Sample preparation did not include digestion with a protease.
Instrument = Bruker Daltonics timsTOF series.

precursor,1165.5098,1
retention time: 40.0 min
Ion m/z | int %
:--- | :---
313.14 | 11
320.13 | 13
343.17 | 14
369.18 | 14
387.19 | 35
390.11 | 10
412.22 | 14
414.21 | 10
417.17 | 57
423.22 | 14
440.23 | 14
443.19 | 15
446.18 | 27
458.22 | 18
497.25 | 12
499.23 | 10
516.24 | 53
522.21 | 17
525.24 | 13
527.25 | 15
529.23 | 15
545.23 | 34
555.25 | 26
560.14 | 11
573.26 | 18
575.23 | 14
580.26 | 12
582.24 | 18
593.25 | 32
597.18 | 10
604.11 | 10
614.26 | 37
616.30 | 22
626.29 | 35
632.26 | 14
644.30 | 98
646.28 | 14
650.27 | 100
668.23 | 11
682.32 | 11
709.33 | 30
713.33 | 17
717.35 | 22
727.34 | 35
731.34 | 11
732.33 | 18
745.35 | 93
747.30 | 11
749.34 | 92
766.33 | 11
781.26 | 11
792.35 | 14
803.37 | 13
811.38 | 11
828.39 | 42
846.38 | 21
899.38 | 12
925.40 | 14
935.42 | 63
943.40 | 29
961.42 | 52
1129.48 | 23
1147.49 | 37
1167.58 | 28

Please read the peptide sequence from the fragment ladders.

For the precursor at m/z 1165.5098 in charge state 1+, the neutral mass is 1164.503 Da.

Beginning at water plus a proton (19.018), read the y ions from the C-terminus:
y2 320.13: +301.11 = a gap that may be D + W (this step gives no order)
y4 522.21: +202.08 = a gap that may be A + M, or C + V, or T + T (this step gives no order)
y5 593.25: +71.04 = A
y6 650.27: +57.02 = G
y7 749.34: +99.07 = V
y8 935.42: +186.08 = W
What remains between the final y ion and the whole peptide (MH+)? 230.09 = a gap that may be E + T, or M + V (this step gives no order)

b-ion ladder, read starting at the N-terminus, from a single proton (1.007):
b? 417.17: +416.16 = a stretch that the mass alone does not identify
b? 516.24: +99.07 = V
b? 573.26: +57.02 = G
b? 644.30: +71.04 = A
b? 745.35: +101.05 = T
b? 846.38: +101.03 = T
b? 961.42: +115.04 = D
The gap from the last b ion to the whole peptide (MH+, less water) is 186.08, which corresponds to W

These steps get as far as [gap 230.09]WVGATTDW, leaving the gaps open.

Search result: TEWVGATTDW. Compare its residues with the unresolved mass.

TE weighs 230.090, for the gap of 230.09.
Calculated mass 1164.509 Da; observed 1164.503 Da.

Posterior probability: 0.99
Peak identities: [(320.13, "y2"), (522.21, "y4"), (593.25, "y5"), (650.27, "y6"), (749.34, "y7"), (935.42, "y8"), (417.17, "b3"), (516.24, "b4"), (573.26, "b5"), (644.30, "b6"), (745.35, "b7"), (846.38, "b8"), (961.42, "b9"), (575.23, "y5-H2O"), (632.26, "y6-H2O"), (731.34, "y7-H2O"), (555.25, "b5-H2O"), (626.29, "b6-H2O"), (727.34, "b7-H2O"), (828.39, "b8-H2O"), (943.40, "b9-H2O"), (616.30, "a6"), (717.35, "a7"), (1147.49, "p-H2O"), (343.17, "WVG internal"), (414.21, "WVGA internal")]